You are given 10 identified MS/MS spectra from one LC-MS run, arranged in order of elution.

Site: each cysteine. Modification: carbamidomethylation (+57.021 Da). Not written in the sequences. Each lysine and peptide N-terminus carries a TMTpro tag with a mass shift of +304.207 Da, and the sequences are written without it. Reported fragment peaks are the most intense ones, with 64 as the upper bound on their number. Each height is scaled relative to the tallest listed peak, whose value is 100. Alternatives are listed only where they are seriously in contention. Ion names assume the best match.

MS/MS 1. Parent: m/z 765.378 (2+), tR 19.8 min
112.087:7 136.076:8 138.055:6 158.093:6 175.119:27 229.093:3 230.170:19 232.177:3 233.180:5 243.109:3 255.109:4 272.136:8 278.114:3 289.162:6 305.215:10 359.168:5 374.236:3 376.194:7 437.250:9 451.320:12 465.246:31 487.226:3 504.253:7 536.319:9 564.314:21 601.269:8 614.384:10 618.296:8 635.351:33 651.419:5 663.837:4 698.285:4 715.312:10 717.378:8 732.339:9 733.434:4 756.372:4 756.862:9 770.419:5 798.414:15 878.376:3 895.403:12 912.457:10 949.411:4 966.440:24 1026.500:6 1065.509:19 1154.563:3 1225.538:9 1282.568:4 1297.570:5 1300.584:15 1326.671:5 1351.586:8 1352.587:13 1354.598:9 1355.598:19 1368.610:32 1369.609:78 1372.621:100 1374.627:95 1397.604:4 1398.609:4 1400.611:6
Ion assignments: y1 (175.12), y2 (289.16), y3 (376.19), y4 (504.25), y5 (618.30), y6 (732.34), y7 (895.40), y8 (966.44), y9 (1065.51), b1 (465.25), b2 (564.31), b3 (635.35), b4 (798.41), b5 (912.46), b6 (1026.50), b7 (1154.56), y1-NH3 (158.09), y2-NH3 (272.14), y3-NH3 (359.17), y4-NH3 (487.23), y5-NH3 (601.27), y6-NH3 (715.31), y7-NH3 (878.38), y8-NH3 (949.41), a1 (437.25), a2 (536.32), a4 (770.42), precursor-H2O²⁺ (756.37), precursor-NH3²⁺ (756.86), immonium R-NH3 (112.09), immonium Y (136.08), whole tag (305.22)
Hits:
  CVAYNNQSNR (prob. 0.99)
Modifications: only the fixed ones; Chemical formula: C56[13C]7H101N19[15N]2O21S; Monoisotopic mass: 1528.7377 Da; Explained intensity: 41%; Backbone bonds with an ion: 9 of 9

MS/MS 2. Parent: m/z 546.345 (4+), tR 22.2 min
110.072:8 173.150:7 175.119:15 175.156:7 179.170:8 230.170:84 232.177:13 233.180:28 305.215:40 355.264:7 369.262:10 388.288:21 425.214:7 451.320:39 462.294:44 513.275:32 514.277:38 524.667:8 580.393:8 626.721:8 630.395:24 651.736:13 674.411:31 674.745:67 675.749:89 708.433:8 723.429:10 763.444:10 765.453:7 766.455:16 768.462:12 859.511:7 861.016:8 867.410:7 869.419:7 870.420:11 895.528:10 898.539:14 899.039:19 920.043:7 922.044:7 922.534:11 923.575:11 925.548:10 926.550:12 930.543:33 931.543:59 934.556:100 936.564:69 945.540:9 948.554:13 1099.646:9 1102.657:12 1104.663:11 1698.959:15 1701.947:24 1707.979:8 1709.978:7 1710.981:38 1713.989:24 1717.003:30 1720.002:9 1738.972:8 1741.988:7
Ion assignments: y1 (451.32), y6²⁺ (630.40), y8²⁺ (723.43), b1²⁺ (369.26), b3 (923.58), b3²⁺ (462.29), whole tag (305.22)
Hits:
  KADSSTTKK (prob. 0.90)
Modifications: only the fixed ones; Chemical formula: C71[13C]28H172N16[15N]8O28; Monoisotopic mass: 2181.3475 Da; Explained intensity: 13%; Backbone bonds with an ion: 3 of 8

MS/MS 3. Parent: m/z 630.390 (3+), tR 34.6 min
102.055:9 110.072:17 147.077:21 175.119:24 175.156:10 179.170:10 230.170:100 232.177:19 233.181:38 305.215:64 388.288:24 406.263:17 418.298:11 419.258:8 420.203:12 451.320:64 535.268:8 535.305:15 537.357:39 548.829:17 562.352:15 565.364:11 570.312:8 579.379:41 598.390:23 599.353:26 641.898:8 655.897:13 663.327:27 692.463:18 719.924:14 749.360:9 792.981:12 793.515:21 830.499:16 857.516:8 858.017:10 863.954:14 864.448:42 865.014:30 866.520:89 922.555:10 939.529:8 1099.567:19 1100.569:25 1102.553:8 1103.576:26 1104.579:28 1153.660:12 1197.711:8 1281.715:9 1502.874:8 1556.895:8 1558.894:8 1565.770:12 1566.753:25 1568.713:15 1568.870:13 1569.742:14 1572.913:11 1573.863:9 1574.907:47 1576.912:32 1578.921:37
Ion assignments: y1 (451.32), y2 (579.38), y3 (692.46), y4 (793.52), y5 (922.56), b1 (406.26), b2 (535.31), b4²⁺ (548.83), b5²⁺ (599.35), b6²⁺ (655.90), b7²⁺ (719.92), y2-NH3 (562.35), immonium E (102.06), whole tag (305.22)
Hits:
  TEKETIQK (prob. 0.99)
Modifications: only the fixed ones; Chemical formula: C65[13C]21H148N14[15N]6O25; Monoisotopic mass: 1888.1451 Da; Explained intensity: 25%; Backbone bonds with an ion: 7 of 7

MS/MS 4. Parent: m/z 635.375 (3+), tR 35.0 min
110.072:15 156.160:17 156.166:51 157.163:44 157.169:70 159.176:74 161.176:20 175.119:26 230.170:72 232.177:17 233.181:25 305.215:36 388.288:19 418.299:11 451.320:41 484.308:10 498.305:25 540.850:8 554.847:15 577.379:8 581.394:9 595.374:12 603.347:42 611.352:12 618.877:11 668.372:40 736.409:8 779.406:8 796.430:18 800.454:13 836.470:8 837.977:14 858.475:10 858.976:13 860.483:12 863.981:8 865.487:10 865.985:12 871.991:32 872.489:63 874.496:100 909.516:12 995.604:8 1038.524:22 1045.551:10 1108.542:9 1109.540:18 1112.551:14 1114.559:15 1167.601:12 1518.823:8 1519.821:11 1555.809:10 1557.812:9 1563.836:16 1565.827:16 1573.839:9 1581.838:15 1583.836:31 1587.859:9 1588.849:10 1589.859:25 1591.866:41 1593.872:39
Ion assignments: y1 (451.32), y2 (611.35), y3 (668.37), y4 (796.43), y5 (909.52), y7 (1167.60), b3 (995.60), b3²⁺ (498.31), b4²⁺ (554.85), b5²⁺ (618.88), y4-NH3 (779.41), whole tag (305.22)
Hits:
  KEELQGCK (prob. 0.90)
Modifications: only the fixed ones; Chemical formula: C64[13C]21H145N15[15N]6O24S; Monoisotopic mass: 1903.1019 Da; Explained intensity: 17%; Backbone bonds with an ion: 6 of 7

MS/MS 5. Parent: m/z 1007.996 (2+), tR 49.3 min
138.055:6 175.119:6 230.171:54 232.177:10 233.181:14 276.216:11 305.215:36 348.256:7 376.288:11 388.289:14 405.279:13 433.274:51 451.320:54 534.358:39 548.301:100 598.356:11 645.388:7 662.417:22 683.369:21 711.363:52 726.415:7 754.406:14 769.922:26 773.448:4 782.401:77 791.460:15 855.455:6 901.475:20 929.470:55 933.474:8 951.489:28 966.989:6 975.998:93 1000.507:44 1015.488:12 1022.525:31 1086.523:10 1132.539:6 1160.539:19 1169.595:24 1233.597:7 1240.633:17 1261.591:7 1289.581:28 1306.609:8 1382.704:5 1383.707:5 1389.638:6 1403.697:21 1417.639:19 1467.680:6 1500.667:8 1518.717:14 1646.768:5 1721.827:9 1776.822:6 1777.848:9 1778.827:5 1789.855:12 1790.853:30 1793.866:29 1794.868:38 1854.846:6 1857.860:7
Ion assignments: y1 (451.32), y2 (598.36), y3 (726.42), y4 (855.46), y5 (1015.49), y6 (1086.52), y7 (1233.60), b1 (433.27), b2 (548.30), b3 (711.36), b4 (782.40), b5 (929.47), b6 (1000.51), b7 (1160.54), b8 (1289.58), b9 (1417.64), y2-CH4SO (534.36), y3-CH4SO (662.42), y4-CH4SO (791.46), y5-CH4SO (951.49), y6-CH4SO (1022.53), y7-CH4SO (1169.60), y8-CH4SO (1240.63), y9-CH4SO (1403.70), y10-CH4SO (1518.72), b10-CH4SO (1500.67), a1 (405.28), a3 (683.37), a4 (754.41), a5 (901.48), a7 (1132.54), a8 (1261.59), a9 (1389.64), precursor-CH4SO²⁺ (976.00), whole tag (305.22)
Hits:
  QDYAFACEQM[+15.9949]K (prob. 0.99)
Modifications: oxidation on M10; Chemical formula: C75[13C]14H137N17[15N]4O27S2; Monoisotopic mass: 2013.9785 Da; Explained intensity: 73%; Backbone bonds with an ion: 10 of 10

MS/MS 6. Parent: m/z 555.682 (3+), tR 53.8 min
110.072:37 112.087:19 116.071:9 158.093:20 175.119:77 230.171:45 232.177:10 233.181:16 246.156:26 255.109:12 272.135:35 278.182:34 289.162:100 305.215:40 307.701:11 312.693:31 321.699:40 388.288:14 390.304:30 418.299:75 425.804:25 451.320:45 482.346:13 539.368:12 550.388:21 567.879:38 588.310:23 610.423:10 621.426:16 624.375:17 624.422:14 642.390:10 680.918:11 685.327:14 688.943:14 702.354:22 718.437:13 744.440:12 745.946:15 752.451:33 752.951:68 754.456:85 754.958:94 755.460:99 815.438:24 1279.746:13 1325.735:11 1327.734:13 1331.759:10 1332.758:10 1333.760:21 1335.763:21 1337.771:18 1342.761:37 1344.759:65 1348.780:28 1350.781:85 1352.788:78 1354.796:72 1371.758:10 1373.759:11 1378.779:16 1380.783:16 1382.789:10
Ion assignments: y1 (175.12), y2 (289.16), y5 (588.31), y6 (702.35), y7 (815.44), y8²⁺ (624.38), b1 (418.30), b2²⁺ (425.80), b3²⁺ (482.35), b4²⁺ (539.37), b5²⁺ (567.88), b6²⁺ (624.42), b7²⁺ (688.94), y1-NH3 (158.09), y2-NH3 (272.14), y6-NH3 (685.33), a1 (390.30), immonium R-NH3 (112.09), whole tag (305.22)
Hits:
  IKLNGLENR (prob. 0.99)
Modifications: only the fixed ones; Chemical formula: C61[13C]14H131N17[15N]4O20; Monoisotopic mass: 1664.0230 Da; Explained intensity: 31%; Backbone bonds with an ion: 8 of 8

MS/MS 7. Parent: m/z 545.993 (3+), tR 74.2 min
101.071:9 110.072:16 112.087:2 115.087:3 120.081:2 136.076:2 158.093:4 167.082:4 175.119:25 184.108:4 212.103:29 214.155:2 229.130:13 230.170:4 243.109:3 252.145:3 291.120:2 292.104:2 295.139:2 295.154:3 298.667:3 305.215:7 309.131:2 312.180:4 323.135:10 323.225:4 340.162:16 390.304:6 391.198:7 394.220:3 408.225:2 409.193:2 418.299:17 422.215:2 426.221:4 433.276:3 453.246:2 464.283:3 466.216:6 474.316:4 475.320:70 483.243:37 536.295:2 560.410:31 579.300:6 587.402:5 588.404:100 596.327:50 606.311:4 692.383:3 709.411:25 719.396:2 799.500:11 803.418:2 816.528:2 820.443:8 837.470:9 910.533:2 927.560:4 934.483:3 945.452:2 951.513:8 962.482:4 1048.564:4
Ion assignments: y1 (175.12), y2 (312.18), y3 (426.22), y4 (483.24), y5 (596.33), y5²⁺ (298.67), y6 (709.41), y7 (837.47), y8 (951.51), y9 (1048.56), b1 (418.30), b2 (475.32), b3 (588.40), b5 (799.50), b6 (927.56), y1-NH3 (158.09), y2-NH3 (295.15), y3-NH3 (409.19), y4-NH3 (466.22), y5-NH3 (579.30), y6-NH3 (692.38), y7-NH3 (820.44), y8-NH3 (934.48), b6-NH3 (910.53), a1 (390.30), a3 (560.41), internal-PN-CO (184.11), internal-PN (212.10), internal-NQ (243.11), internal-GNH (309.13), internal-PNQ (340.16), internal-LGNH (422.22), internal-LPNQ (453.25), immonium Q (101.07), immonium H (110.07), immonium R-NH3 (112.09), whole tag (305.22)
Hits:
  LGLPNQLLGNHR (prob. 0.99)
Modifications: only the fixed ones; Chemical formula: C66[13C]7H123N21[15N]2O19; Monoisotopic mass: 1634.9541 Da; Explained intensity: 85%; Backbone bonds with an ion: 11 of 11

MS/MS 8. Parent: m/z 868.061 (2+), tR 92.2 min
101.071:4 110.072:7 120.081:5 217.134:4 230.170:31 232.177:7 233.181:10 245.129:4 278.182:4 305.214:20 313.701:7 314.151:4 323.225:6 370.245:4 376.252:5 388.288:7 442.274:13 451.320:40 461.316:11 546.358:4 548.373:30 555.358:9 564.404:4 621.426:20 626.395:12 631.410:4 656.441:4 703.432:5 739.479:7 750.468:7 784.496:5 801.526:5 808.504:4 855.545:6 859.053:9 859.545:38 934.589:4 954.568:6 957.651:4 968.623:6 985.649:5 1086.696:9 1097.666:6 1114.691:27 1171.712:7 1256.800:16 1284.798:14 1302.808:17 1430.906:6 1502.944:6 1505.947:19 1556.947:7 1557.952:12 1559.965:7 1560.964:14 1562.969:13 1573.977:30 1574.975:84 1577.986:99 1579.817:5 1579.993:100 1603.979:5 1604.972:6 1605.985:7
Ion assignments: y1 (451.32), y2 (564.40), y3 (621.43), y4 (750.47), y6 (934.59), b1 (461.32), b4 (801.53), b6 (985.65), b7 (1114.69), b8 (1171.71), b9 (1284.80), y9-H2O (1256.80), b3-NH3 (656.44), b4-NH3 (784.50), b5-NH3 (855.55), b6-NH3 (968.62), b7-NH3 (1097.67), a6 (957.65), a7 (1086.70), precursor-H2O²⁺ (859.05), precursor-NH3²⁺ (859.55), immonium Q (101.07), whole tag (305.21)
Hits:
  RVLQALEGLK (prob. 0.99)
Modifications: only the fixed ones; Chemical formula: C66[13C]14H141N17[15N]4O20; Monoisotopic mass: 1734.1013 Da; Explained intensity: 30%; Backbone bonds with an ion: 6 of 9

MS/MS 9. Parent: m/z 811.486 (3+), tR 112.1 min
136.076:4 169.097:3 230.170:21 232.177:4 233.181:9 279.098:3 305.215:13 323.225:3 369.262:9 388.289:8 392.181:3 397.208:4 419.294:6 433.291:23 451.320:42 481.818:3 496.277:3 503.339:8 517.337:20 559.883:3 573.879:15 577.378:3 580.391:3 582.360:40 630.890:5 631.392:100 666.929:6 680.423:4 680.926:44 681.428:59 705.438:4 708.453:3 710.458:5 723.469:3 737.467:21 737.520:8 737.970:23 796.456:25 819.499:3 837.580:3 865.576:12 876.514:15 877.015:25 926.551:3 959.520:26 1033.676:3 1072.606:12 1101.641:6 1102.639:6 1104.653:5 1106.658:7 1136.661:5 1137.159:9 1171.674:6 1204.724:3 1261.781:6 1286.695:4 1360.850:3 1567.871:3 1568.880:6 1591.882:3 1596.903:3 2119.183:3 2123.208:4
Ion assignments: y1 (451.32), y2 (582.36), y3 (681.43), y4 (796.46), y5 (959.52), y6 (1072.61), y7 (1171.67), y8 (1286.70), y11 (1567.87), b1 (737.52), b1²⁺ (369.26), b2 (865.58), b2²⁺ (433.29), b3²⁺ (481.82), b4²⁺ (517.34), b5²⁺ (573.88), b6 (1261.78), b6²⁺ (631.39), b7 (1360.85), b7²⁺ (680.93), b8²⁺ (737.47), b10²⁺ (876.51), a2 (837.58), internal-PA (169.10), internal-YD (279.10), internal-LYD (392.18), internal-PALD (397.21), internal-PALDV (496.28), immonium Y (136.08), whole tag (305.22), b8²⁺ iso1 (737.97), b10²⁺ iso1 (877.02), y11 iso1 (1568.88)
Hits:
  KQPALDVLYDVMK (prob. 0.99)
Modifications: only the fixed ones; Chemical formula: C93[13C]21H189N19[15N]6O29S; Monoisotopic mass: 2431.4330 Da; Explained intensity: 78%; Backbone bonds with an ion: 12 of 12

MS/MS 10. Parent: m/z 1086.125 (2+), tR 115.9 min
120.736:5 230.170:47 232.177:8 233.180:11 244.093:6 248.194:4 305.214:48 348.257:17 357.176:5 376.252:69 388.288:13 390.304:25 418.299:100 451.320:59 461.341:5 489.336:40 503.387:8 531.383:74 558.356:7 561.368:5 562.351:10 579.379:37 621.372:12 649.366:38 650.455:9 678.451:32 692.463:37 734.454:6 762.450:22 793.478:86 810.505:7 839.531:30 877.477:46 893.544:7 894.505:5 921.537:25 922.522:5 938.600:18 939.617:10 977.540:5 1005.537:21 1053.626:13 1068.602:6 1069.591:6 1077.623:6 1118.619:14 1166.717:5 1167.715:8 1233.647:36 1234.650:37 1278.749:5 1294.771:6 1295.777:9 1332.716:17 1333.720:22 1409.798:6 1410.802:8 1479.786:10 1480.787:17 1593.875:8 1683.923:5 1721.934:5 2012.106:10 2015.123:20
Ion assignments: y1 (451.32), y2 (579.38), y3 (692.46), y4 (839.53), y5 (938.60), y6 (1053.63), y7 (1166.72), y8 (1294.77), y9 (1409.80), b1 (376.25), b2 (489.34), b3 (649.37), b4 (762.45), b5 (877.48), b6 (1005.54), b7 (1118.62), b8 (1233.65), b9 (1332.72), b10 (1479.79), y2-H2O (561.37), y2-NH3 (562.35), a1 (348.26), a2 (461.34), a3 (621.37), a4 (734.45), a6 (977.54), internal-DQ (244.09), internal-IDQ (357.18), whole tag (305.21), y7 iso1 (1167.72), b8 iso1 (1234.65), y8 iso1 (1295.78), b9 iso1 (1333.72), y9 iso1 (1410.80), b10 iso1 (1480.79)
Hits:
  ALCIDQLDVFLQK (prob. 0.99)
Modifications: only the fixed ones; Chemical formula: C86[13C]14H165N19[15N]4O27S; Monoisotopic mass: 2170.2317 Da; Explained intensity: 57%; Backbone bonds with an ion: 12 of 12

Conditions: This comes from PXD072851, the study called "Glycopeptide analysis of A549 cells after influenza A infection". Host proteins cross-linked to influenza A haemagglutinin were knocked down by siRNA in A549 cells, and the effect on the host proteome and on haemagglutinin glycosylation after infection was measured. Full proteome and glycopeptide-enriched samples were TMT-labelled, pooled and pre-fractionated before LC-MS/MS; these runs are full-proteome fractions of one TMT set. The sample: organism: Homo sapiens; influenza A virus; strain: A549; material: cells; fraction: F14. Enzymatic digestion was performed using trypsin. The data were collected using HCD fragmentation.